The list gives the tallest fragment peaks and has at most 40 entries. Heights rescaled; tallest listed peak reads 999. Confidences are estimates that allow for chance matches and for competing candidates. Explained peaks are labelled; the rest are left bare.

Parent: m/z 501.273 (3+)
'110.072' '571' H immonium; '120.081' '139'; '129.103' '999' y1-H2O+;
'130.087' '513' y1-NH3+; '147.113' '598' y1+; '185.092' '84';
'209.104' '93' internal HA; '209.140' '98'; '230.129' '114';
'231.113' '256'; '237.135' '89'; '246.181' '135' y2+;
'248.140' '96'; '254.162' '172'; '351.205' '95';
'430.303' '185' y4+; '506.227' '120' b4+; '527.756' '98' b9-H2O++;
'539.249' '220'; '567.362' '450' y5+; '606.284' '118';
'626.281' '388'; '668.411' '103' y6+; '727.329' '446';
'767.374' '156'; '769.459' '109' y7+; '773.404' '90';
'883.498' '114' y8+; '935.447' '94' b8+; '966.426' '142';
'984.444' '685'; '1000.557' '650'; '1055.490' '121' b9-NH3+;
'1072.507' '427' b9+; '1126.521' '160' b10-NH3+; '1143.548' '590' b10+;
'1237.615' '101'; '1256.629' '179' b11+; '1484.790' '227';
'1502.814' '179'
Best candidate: KTM(ox)EINTTHAIVK
Confidence in the match: high
Elemental formula: C64H112N18O21S
Cleavages seen: 9 of 12
Protein: Heat shock protein 83 (HSP83, P12861)
Observed mass: 1500.797 Da
Stretches of unproven order: K1-E4

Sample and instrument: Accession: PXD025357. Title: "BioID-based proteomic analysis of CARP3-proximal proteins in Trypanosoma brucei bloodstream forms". Source organism: Trypanosoma brucei. Recorded for this sample: material: cells; time: bloodstream form. Cleaved with trypsin. Measured on Q Exactive. Processing: isotope clusters collapsed and converted to charge 1; other peaks left as measured.